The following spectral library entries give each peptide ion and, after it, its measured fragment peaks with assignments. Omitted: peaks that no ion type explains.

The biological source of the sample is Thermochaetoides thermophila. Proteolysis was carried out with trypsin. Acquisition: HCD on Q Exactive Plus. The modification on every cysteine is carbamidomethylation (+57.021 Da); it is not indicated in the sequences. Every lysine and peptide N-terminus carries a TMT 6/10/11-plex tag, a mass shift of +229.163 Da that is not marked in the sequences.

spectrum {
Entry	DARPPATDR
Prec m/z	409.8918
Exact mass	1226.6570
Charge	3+
     peak  m/z (Th)         I       Ion
=======================================
        1   112.087        28 imm(R-NH3)
        2   141.102         4 int. PA-CO
        3   157.108         5    y1-H2O
        4   158.092        14    y1-NH3
        5   169.097         7   int. PA
        6   175.119       100        y1
        7   217.081         4   int. TD
        8   228.145        17   int. AR
        9   230.170        52   tag ion
       10   266.149         6  int. PPA
       11   270.144         4  int. PAT
       12   273.118         9    y2-NH3
       13   278.157         4  b3-NH3++
       14   280.144        13      y5++
       15   286.670        31      b3++
       16   290.144         6        y2
       17   326.683        14  b4-NH3++
       18   328.671        30      y6++
       19   335.196         8      b4++
       20   345.196        81        b1
       21   374.167         5    y3-NH3
       22   385.171         5 int. PATD
       23   388.238        15        a2
       24   391.193        15        y3
       25   398.210         3  y7-NH3++
       26   403.888         3 precursor-H2O+++
       27   416.233        33        b2
       28   419.242         7      b6++
       29   442.240        99      y8++
       30   460.761         6  b7-H2O++
       31   462.229        28        y4
       32   469.765         6      b7++
       33   482.223        15 int. PPATD
       34   527.276        27      b8++
       35   541.272         4    y5-H2O
       36   542.254         8    y5-NH3
       37   555.307        83    b3-NH3
       38   559.282        94        y5
       39   572.333         4        b3
       40   638.324        11    y6-H2O
       41   639.308        14    y6-NH3
       42   656.335        99        y6
}
Confidence: almost certain, 99%